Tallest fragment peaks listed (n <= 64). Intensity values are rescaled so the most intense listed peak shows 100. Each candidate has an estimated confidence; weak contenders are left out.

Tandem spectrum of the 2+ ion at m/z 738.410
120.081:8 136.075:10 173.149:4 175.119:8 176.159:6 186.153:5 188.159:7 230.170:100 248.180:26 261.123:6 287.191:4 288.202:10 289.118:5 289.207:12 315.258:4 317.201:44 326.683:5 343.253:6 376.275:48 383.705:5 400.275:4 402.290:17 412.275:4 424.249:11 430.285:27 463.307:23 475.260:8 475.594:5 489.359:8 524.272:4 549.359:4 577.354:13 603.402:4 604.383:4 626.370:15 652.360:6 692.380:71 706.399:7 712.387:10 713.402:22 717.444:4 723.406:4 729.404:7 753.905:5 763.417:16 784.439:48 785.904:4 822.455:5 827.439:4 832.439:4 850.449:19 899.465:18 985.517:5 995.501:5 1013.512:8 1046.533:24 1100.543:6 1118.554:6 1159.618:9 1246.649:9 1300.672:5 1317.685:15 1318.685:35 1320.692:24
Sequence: [+229.1629]-SIFDASYSK[+229.1629] - 99%
PTMs: a TMT 6/10/11-plex tag on the N-terminus and a TMT 6/10/11-plex tag on K9 | Elemental formula: C62[13C]8H108N12[15N]2O20 | Calculated monoisotopic mass: 1474.8073 Da | Observed mass: 1474.805 Da
Peaks accounted for: 120.081 (imm F) | 136.075 (imm Y) | 230.170 (intact tag) | 289.207 (a1) | 317.201 (b1) | 376.275 (y1) | 402.290 (a2) | 412.275 (b2-H2O) | 430.285 (b2) | 463.307 (y2) | 549.359 (a3) | 577.354 (b3) | 626.370 (y3) | 692.380 (b4) | 713.402 (y4) | 729.404 (precursor-H2O++) | 763.417 (b5) | 784.439 (y5) | 822.455 (a6) | 832.439 (b6-H2O) | 850.449 (b6) | 899.465 (y6) | 985.517 (a7) | 995.501 (b7-H2O) | 1013.512 (b7) | 1046.533 (y7) | 1100.543 (b8) | 1159.618 (y8)

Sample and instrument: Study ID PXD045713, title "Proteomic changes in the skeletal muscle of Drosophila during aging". The sample was sourced from Drosophila melanogaster. The sample: run type: fraction series; strain: w1118; material: thorax (skeletal muscle), male; mixed conditions: age 1 week and 8 weeks; fraction: 3. Protease used: trypsin. Acquisition details: instrument Orbitrap Fusion, fragmentation HCD.